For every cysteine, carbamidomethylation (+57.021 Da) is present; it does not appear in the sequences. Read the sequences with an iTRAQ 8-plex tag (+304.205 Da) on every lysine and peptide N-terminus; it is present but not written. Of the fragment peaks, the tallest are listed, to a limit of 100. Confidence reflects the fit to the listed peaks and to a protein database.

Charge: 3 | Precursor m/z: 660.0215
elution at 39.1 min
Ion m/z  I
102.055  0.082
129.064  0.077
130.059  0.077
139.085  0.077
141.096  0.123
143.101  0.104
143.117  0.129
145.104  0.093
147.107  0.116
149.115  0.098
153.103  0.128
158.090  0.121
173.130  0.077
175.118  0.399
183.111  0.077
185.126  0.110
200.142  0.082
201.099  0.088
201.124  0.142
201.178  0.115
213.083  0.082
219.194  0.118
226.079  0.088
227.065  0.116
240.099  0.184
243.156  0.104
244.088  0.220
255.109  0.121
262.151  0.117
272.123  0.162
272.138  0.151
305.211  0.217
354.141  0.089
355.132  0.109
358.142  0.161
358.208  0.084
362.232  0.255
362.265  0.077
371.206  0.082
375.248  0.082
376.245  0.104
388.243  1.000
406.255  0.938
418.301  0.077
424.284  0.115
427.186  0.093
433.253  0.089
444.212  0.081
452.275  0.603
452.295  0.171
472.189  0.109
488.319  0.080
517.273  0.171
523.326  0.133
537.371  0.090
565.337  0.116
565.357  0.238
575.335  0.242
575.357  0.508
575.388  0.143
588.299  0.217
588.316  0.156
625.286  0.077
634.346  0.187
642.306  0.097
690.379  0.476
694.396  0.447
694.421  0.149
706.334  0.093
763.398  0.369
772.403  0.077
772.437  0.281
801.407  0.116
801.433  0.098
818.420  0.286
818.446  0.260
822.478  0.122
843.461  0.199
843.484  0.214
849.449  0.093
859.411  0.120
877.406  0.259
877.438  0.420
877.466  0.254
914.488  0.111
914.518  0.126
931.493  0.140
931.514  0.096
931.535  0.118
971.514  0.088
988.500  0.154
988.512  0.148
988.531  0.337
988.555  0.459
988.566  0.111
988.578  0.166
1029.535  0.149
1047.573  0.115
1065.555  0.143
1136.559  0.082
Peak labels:
175.118 → y1 +R
262.151 → y2 +S
488.319 → y4 +LL
575.357 → y5 +S
690.379 → y6 +D
818.446 → y7 +Q
931.514 → y8 +L
988.531 → y9 +G
406.255 → b1 +T
634.346 → b3 +PM
763.398 → b4 +E
877.438 → b5 +N
158.090 → y1-17
358.208 → y3-17
801.407 → y7-17
914.488 → y8-17
971.514 → y9-17
1029.535 → b7-18
849.449 → a5
358.142 → internal-PME
444.212 → internal-LQDS
472.189 → internal-PMEN
102.055 → E immonium
305.211 → intact tag
Suggested sequence: TPMENIGLQDSLLSR, secure, 99%
Modifications: only the fixed ones; Elemental formula: C77[13C]7H144N23[15N]O28S; Theoretical neutral mass: 1977.0508 Da; Mass error: -4.1 ppm; Bond coverage: 12 of 14; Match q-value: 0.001; Protein match: DNA replication licensing factor MCM3 (MCM3, A0ABI7Y9J9); Position in protein: 464-478; Protein's organism: Felis catus

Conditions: Biological source: Felis catus. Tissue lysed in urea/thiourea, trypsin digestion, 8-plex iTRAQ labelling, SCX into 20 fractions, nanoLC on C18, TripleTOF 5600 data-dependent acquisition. Recorded for this sample: time: 7 days post-infection. Enzymatic digestion was performed using trypsin. The mass spectrometer used for acquisition was TripleTOF 5600.